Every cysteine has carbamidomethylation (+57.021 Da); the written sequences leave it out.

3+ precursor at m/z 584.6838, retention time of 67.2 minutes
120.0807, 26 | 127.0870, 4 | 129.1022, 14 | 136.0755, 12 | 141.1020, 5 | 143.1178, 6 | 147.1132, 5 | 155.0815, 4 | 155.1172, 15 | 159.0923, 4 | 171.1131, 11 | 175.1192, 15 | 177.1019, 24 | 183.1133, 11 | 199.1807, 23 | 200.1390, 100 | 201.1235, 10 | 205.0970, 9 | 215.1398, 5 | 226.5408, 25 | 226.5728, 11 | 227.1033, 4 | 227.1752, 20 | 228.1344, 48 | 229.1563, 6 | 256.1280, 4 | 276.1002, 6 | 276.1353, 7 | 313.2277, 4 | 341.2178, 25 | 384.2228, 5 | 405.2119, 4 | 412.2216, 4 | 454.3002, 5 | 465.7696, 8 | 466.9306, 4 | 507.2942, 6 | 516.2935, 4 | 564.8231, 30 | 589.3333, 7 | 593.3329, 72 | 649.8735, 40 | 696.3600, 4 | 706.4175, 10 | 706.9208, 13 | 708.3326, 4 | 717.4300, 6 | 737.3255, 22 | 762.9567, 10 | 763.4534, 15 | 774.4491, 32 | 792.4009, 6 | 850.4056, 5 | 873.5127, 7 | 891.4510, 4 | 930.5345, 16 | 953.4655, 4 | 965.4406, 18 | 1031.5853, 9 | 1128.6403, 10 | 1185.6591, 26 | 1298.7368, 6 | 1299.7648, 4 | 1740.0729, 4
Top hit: NILLIGPTGVGKTEIAR
Probability: 99%
Not ruled out: none close
Calculated monoisotopic mass: 1751.0305 Da; Error: -0.5 ppm; Matched intensity: 68%; Cleavages seen: 12 of 16; From protein: ATP-dependent protease ATPase subunit HslU (hslU, A0ABX5QTI0); Location: 61-77; Measured neutral mass: 1751.030 Da; Residues the ladder does not order: N1-I2, T13-A16
Matched peaks:
- y1, 175.12
- y5, 589.33
- y6, 717.43
- y7, 774.45
- y8, 873.51
- y9, 930.53
- y9(2+), 465.77
- y10, 1031.59
- y10(2+), 516.29
- y11, 1128.64
- y11(2+), 564.82
- y12, 1185.66
- y12(2+), 593.33
- y13, 1298.74
- y13(2+), 649.87
- y14(2+), 706.42
- y15(2+), 762.96
- b2, 228.13
- b3, 341.22
- b4, 454.30
- y10-18(2+), 507.29
- a2, 200.14
- a3, 313.23
- internal GP-28, 127.09
- internal IG-28, 143.12
- internal GP, 155.08
- internal IG, 171.11
- internal IL-28, 199.18
- internal IL, 227.18
- internal GPT, 256.13
- internal PTGVG, 412.22
- y14(2+)+i, 706.92
- y15(2+)+i, 763.45

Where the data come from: This one is from Fervidobacterium changbaicum. The sample: strain: CBS-1; genome: CP026721. The sample was digested using trypsin. Tandem mass spectra were obtained on Orbitrap Exploris 480.